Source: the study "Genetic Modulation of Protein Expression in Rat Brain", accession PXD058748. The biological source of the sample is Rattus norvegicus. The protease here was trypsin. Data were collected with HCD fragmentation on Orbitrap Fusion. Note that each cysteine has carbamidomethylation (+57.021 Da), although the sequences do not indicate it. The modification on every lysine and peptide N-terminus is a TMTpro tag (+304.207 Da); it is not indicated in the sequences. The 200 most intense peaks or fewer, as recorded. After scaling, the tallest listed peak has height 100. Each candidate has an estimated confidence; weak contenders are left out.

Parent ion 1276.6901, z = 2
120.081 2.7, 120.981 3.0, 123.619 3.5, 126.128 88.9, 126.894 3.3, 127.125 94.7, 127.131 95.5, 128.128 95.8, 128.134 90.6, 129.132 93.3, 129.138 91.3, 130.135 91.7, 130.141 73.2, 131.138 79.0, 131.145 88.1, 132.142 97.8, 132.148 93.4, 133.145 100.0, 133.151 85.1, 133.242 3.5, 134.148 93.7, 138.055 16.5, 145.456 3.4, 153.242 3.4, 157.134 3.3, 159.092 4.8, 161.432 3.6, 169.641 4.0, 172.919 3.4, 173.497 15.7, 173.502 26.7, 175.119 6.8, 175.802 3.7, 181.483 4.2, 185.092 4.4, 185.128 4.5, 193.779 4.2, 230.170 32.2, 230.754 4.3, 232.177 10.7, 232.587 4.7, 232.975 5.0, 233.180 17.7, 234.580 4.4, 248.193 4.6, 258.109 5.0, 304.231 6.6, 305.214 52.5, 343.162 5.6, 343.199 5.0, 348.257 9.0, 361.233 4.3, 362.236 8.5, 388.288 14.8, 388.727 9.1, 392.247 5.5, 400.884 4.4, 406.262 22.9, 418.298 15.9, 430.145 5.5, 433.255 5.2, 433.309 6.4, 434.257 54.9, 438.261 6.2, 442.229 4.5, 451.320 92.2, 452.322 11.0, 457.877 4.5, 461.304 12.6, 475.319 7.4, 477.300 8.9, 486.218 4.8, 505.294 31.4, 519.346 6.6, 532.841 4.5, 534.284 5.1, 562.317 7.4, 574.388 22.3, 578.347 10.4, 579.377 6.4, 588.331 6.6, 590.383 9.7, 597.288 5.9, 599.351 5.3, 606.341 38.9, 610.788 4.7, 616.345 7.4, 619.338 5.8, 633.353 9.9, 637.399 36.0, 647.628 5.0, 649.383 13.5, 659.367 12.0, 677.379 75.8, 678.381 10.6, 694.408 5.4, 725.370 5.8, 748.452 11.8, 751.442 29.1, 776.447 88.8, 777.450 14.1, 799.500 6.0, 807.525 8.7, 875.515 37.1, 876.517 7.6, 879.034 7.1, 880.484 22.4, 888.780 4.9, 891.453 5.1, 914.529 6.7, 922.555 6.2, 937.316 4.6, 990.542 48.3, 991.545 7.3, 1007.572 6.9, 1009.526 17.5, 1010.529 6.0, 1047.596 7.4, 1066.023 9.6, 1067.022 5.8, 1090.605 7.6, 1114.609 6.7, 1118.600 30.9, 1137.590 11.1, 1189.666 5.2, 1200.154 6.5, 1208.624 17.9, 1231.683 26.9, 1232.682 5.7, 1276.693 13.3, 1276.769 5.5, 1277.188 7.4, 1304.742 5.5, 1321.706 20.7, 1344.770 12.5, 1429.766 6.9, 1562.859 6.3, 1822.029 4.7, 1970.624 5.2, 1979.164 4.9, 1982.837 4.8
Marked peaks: 451.320 [y1], 637.399 [y2], 751.442 [y3], 880.484 [y4], 1009.526 [y5], 1137.590 [y6], 1208.624 [y7], 1321.706 [y8], 1562.859 [y10], 434.257 [b1], 505.294 [b2], 606.341 [b3], 677.379 [b4], 776.447 [b5], 875.515 [b6], 990.542 [b7], 1118.600 [b8], 1231.683 [b9], 1344.770 [b10], 433.309 [y1-H2O], 588.331 [b3-H2O], 659.367 [b4-H2O], 406.262 [a1], 477.300 [a2], 578.347 [a3], 649.383 [a4], 748.452 [a5], 1090.605 [a8], 1276.693 [p 2+], 157.134 [LA-CO internal], 185.128 [LA internal], 258.109 [QE internal], 343.162 [VDQ internal], 343.199 [ATAV internal], 442.229 [VVDQ internal], 159.092 [imm. W], 305.214 [whole tag], 126.128 [reporter], 127.125 [reporter], 127.131 [reporter], 128.128 [reporter], 128.134 [reporter], 129.132 [reporter], 129.138 [reporter], 130.135 [reporter], 130.141 [reporter], 131.138 [reporter], 131.145 [reporter], 132.142 [reporter], 132.148 [reporter], 133.145 [reporter], 133.151 [reporter], 134.148 [reporter], 452.322 [y1 13C], 678.381 [b4 13C], 777.450 [b5 13C], 876.517 [b6 13C], 991.545 [b7 13C], 1010.529 [y5 13C], 1232.682 [b9 13C], 1277.188 [p 2+ 13C]
Candidate: EATAVVDQILAQEENWK
Estimated confidence: confident, 99%
Also possible: none found
Modifications: only the fixed ones; Precursor error: -4.8 ppm; Explained intensity: 81%; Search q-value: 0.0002; Protein: StAR-related lipid transfer protein 3 (Stard3, A0A9K3Y7H2); Organism: Rattus norvegicus; Observed mass: 2551.366 Da; Residues the ladder does not order: none